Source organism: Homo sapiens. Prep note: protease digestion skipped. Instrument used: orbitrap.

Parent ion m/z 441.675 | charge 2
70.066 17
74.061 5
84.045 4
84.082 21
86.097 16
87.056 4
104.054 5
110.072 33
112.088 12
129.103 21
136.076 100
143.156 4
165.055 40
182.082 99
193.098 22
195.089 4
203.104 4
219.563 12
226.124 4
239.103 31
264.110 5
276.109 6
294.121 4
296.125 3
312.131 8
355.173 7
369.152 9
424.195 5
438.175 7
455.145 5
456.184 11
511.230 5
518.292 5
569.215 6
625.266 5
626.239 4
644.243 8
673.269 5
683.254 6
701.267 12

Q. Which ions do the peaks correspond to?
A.
mz,ion
182.08,y1 +Y
239.10,y2 +G
296.13,y3 +G
312.13,b3 +SSH
369.15,b4 +G
456.18,b5 +S
644.24,b7 +MG
701.27,b8 +G
438.18,b5-H2O
569.22,b6-H2O
626.24,b7-H2O
683.25,b8-H2O
673.27,a8
195.09,int. HG
104.05,immonium M
110.07,immonium H
136.08,immonium Y

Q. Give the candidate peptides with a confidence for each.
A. SSHGSMGGY [99%]

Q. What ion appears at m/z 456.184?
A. Identity of m/z 456.184: b5 - the first 5 residues (SSHGS), charge 1+.